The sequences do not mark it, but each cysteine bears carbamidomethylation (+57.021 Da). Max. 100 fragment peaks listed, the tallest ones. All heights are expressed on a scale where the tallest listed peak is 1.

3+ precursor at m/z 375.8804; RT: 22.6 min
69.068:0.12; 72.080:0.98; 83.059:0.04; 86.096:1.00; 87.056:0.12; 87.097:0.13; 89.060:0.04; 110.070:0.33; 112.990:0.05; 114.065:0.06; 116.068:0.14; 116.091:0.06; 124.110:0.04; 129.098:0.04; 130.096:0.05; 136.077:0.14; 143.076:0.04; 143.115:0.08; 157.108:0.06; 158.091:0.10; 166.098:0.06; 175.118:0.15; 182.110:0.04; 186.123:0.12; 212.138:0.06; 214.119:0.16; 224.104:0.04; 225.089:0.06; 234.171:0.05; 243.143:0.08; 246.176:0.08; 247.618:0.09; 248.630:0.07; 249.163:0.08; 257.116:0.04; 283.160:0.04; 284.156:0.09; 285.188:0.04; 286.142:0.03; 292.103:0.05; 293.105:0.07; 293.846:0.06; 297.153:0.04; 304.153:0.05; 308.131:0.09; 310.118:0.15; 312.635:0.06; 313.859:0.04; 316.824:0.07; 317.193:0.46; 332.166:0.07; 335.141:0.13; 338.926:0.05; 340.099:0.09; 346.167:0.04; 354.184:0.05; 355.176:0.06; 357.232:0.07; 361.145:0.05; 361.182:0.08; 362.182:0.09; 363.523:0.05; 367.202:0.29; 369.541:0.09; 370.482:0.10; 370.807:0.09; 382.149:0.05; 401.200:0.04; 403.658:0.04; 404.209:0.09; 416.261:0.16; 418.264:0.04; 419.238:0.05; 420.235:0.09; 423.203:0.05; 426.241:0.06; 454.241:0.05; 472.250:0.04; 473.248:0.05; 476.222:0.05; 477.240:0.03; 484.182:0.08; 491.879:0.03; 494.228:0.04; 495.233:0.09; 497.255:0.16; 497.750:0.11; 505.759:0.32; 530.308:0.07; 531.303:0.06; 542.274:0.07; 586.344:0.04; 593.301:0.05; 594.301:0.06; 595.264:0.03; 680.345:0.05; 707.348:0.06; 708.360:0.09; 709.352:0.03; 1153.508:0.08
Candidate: GLDPNPLLMR
Match confidence: 0.50
Explained peaks: 86.096 is imm(L/I), 87.056 is imm(N), 143.115 is a(2), 157.108 is y(1)-H2O, 158.091 is y(1)-NH3, 175.118 is y(1), 286.142 is b(3), 419.238 is y(3)
Probably co-isolated: IGDHAVNVAAR (3+, m/z 374.87): 317.193 is y(3), 416.261 is y(4), 530.308 is y(5), 593.301 is b(6), 707.348 is b(7)

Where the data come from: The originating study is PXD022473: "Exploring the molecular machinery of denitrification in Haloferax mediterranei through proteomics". Derived from Haloferax mediterranei ATCC 33500. Sample conditions: strain: R-4 (ATCC 33500); material: membrane fraction (detergent micelles); genotype: wild type; treatment: anaerobic with 50 mM nitrate (denitrifying); time: 6 days anaerobic incubation; medium: 20% salt water with 0.5% yeast extract; extract: Triton X-100 solubilised membrane proteins; method: reversed-phase peptide LC, positive ESI QTOF, Auto MS/MS. The protease used was trypsin. Fragmented by CID.